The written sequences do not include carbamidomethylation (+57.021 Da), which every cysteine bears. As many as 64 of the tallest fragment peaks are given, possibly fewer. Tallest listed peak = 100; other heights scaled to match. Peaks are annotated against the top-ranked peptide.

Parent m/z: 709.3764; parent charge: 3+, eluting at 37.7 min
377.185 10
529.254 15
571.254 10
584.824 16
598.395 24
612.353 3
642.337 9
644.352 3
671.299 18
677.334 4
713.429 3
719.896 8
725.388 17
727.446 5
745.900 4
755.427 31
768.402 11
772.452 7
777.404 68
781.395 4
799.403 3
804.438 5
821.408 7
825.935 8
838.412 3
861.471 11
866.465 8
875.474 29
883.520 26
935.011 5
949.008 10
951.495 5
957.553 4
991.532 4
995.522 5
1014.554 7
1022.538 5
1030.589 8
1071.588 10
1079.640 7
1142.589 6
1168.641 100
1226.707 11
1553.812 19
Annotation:
m/z 377.19: y3
m/z 529.25: b4
m/z 612.35: b11++
m/z 642.34: b5
m/z 671.30: y6-NH3
m/z 719.90: b13++
m/z 755.43: b6
m/z 768.40: b14-H2O++
m/z 777.40: b14++
m/z 825.94: b15++
m/z 866.47: b16-H2O++
m/z 875.47: b16++
m/z 883.52: b7
m/z 949.01: b17++
m/z 1553.81: b14
Sequences that fit:
1. RWADIIKPGSVNTDPVFPN: near certain
Modifications: none | Formula: C97H148N26O28 | Monoisotopic mass: 2125.0956 Da | Share of listed intensity explained: 47% | Bond coverage: 10 of 18 | Peptide ends: one end was not made by the enzyme | Stretches of unproven order: R1-D4, P8-V11, N12-T13, P18-N19

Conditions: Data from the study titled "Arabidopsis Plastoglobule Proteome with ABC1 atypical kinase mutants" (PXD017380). The sample was obtained from Arabidopsis thaliana. The sample: strain: Col-0; time: 2.5 weeks growth; medium: soil, 16 hour photoperiod. Protease used: trypsin. Spectra from Q Exactive.